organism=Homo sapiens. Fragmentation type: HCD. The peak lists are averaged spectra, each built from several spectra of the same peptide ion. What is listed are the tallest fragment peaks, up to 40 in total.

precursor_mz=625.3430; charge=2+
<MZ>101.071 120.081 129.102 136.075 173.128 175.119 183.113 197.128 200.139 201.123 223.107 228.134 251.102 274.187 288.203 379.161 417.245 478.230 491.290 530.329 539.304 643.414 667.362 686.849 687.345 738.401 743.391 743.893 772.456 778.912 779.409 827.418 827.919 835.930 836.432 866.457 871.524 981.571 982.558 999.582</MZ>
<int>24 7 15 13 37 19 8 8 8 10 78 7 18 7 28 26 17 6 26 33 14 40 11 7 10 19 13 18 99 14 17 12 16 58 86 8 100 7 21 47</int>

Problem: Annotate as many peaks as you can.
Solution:
175.119: y1
288.203: y2
417.245: y3
530.329: y4
643.414: y5
772.456: y6
871.524: y7
999.582: y8
251.102: b2
379.161: b3
478.230: b4
981.571: y8-18
982.558: y8-17
491.290: y8-18^2
223.107: a2
200.139: QV-28 internal
228.134: QV internal
101.071: imm. Q
136.075: imm. Y

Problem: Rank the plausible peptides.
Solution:
- SYQVEIIELR (0.99)

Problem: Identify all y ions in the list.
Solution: y1, y2, y3, y4, y5, y6, y7 and y8.

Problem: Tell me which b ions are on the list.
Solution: b2, b3 and b4.

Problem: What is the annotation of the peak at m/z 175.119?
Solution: The peak at m/z 175.119 comes from y1, that is, the last residue (R), charge 1+.